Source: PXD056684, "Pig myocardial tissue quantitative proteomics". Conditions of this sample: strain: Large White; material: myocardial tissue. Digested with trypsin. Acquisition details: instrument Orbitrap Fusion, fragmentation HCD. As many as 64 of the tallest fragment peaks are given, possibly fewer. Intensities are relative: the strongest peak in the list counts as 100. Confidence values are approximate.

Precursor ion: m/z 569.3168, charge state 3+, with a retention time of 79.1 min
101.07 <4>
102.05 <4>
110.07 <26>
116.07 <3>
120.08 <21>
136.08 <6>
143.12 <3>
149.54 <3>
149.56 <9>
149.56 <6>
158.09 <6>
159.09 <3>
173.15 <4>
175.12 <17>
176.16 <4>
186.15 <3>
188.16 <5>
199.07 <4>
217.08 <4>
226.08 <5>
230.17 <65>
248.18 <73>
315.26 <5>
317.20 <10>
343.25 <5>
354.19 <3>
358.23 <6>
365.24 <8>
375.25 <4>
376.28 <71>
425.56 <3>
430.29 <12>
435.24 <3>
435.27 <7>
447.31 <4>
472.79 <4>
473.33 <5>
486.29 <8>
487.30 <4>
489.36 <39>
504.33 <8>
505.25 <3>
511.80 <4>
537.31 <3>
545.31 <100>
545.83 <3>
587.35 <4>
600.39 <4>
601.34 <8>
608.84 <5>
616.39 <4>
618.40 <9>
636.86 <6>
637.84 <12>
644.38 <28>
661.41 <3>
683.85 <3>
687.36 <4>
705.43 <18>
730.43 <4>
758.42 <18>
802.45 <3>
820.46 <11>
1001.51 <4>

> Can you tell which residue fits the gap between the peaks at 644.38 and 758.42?
For a gap of 114.04, the match is asparagine (N), with residue mass 114.04.

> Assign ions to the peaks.
376.28 is y1 +K(+229.16) | 489.36 is y2 +L | 618.40 is y3 +E | 705.43 is y4 +S | 820.46 is y5 +D | 317.20 is b1 +(+229.16)-S | 430.29 is b2 +L | 545.31 is b3 +D | 644.38 is b4 +V | 758.42 is b5 +N | 1001.51 is b7 +QD | 600.39 is y3-H2O | 802.45 is y5-H2O | 616.39 is a4 | 730.43 is a5 | 199.07 is int(SE-H2O) | 217.08 is int(SE) | 101.07 is immonium Q | 102.05 is immonium E | 230.17 is cleaved tag

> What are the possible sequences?
(+229.16)-SLDVNQDSELK(+229.16)
Match confidence: 0.99
Lower-ranked matches: none close

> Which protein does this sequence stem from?
Protein S100-A13 (S100A13, A0A8D2ACY3), residues 200 to 210 (not unique: other genes encoding it, 4).